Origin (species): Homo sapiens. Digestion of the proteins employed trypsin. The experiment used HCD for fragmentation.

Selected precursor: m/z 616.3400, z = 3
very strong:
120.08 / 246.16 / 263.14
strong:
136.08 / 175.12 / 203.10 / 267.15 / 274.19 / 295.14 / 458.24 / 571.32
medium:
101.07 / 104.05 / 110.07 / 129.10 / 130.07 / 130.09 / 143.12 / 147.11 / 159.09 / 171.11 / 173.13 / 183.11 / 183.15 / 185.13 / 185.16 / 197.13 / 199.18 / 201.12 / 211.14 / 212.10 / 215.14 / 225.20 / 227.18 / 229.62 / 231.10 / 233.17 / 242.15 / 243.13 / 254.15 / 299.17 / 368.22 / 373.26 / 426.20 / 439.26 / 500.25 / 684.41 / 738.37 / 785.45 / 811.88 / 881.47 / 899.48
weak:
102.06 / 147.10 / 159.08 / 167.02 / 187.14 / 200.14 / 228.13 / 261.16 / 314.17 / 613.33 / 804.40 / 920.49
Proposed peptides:
#1 FFLQGIQ[Deamidated]LNTILPDAR	toss-up
#2 FFLQ[Deamidated]GIQLNTILPDAR	long shot
Taxon: Homo sapiens
Peaks accounted for (top candidate): 120.08 is Imm-F, 246.16 is y2, 175.12 is y1, 267.15 is a2, 571.32 is y5, 458.24 is y4, 295.14 is b2, 439.26 is int. ILPD, 684.41 is y6, 101.07 is Imm-Q, 299.17 is int. LQG, 229.62 is y4(2+), 785.45 is y7